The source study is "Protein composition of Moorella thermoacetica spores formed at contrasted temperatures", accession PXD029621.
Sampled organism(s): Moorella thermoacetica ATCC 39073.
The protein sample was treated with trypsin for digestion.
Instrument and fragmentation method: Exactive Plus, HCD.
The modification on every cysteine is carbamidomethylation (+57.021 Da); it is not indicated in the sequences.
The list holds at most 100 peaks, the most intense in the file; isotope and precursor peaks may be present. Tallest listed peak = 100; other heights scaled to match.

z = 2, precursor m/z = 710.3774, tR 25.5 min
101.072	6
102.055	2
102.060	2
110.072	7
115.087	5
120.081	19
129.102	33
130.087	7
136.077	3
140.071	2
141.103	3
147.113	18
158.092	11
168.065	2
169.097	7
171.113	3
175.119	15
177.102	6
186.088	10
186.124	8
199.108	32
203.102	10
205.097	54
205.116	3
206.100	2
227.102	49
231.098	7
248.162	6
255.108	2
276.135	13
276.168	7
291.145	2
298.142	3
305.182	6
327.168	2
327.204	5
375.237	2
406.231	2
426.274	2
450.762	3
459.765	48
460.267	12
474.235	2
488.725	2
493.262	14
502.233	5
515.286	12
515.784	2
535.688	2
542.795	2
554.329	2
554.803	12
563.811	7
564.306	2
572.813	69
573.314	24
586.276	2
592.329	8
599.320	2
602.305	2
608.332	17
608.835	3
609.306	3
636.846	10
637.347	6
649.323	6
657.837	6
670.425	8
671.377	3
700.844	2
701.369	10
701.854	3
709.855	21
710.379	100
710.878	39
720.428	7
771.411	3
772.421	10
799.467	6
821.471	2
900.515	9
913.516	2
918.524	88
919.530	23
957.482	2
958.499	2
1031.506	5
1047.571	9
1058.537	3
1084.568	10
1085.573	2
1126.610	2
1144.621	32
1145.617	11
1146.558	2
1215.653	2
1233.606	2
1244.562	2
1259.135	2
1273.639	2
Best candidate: FGAPEPTKVSTGTK
Conf.: 0.99
PTMs: none | Molecular formula: C63H102N16O21 | Monoisotopic mass: 1418.7405 Da | Error: -0.2 ppm | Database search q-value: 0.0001 | Precursor neutral mass: 1418.740 Da
Fragment matches:
mz,ion
102.055,immonium E
120.081,immonium F
129.102,y1-H2O
130.087,y1-NH3
141.103,int. AP-CO
147.113,y1
169.097,int. AP
171.113,int. PT-CO
177.102,a2
199.108,int. PT
205.097,b2
206.100,b2 iso1
227.102,int. PE
248.162,y2
276.135,b3
298.142,int. APE
305.182,y3
327.204,int. PTK
406.231,y4
426.274,int. PTKV
450.762,y9-H2O^2
459.765,y9^2
460.267,y9^2 iso1
474.235,a5
493.262,y5
502.233,b5
515.286,y10-H2O^2
515.784,y10-H2O^2 iso1
563.811,y11-H2O^2
572.813,y11^2
573.314,y11^2 iso1
592.329,y6
599.320,y12-H2O^2
608.332,y12^2
608.835,y12^2 iso1
636.846,y13^2
637.347,y13^2 iso1
701.369,parent-H2O^2
701.854,parent-NH3^2
710.379,parent^2
710.878,parent^2 iso1
720.428,y7
821.471,y8
900.515,y9-H2O
918.524,y9
919.530,y9 iso1
1047.571,y10
1126.610,y11-H2O
1144.621,y11
1145.617,y11 iso1
1215.653,y12
1273.639,b13